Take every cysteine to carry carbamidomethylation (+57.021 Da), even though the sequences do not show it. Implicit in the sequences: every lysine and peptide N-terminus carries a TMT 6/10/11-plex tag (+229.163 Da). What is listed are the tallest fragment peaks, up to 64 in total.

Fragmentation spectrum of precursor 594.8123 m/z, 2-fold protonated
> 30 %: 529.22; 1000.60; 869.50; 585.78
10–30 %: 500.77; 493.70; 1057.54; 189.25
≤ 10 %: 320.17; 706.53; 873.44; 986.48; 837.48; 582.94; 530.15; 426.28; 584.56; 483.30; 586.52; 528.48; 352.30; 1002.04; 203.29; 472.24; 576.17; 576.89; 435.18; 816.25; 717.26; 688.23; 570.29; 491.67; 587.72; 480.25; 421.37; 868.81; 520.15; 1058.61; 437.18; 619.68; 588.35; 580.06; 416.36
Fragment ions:
ion	m/z
y2+	189.25
y3+	320.17
y4+	483.30
b2+	472.24
b4+	706.53
b5+	869.50
b6+	1000.60
b7+	1057.54
parent-H2O++	585.78
b7+ 13C	1058.61
Ranking:
  LEFSYMGL 0.99
Modified residues: only the fixed ones; Elemental formula: C53[13C]4H86N9[15N]O15S; Calculated monoisotopic mass: 1187.6099 Da; Matched intensity: 41%; Backbone bonds with an ion: 5 of 7; Measured neutral mass: 1187.610 Da; Specificity: one end was not made by the enzyme; Order not shown by the fragments: L1-E2, F3-S4

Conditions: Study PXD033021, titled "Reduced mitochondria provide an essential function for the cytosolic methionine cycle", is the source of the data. In terms of species, the sample is from Paratrimastix pyriformis. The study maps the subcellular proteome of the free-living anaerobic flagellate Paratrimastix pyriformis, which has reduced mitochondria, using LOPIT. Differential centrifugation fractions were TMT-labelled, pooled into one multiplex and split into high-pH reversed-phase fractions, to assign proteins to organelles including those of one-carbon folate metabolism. Recorded for this sample: material: cells; tmt channels: differential centrifugation subcellular fractions (LOPIT). The protein sample was treated with trypsin for digestion. How were the spectra acquired? On Orbitrap Fusion, using CID. The fragment scans are low resolution (about ±0.5 m/z).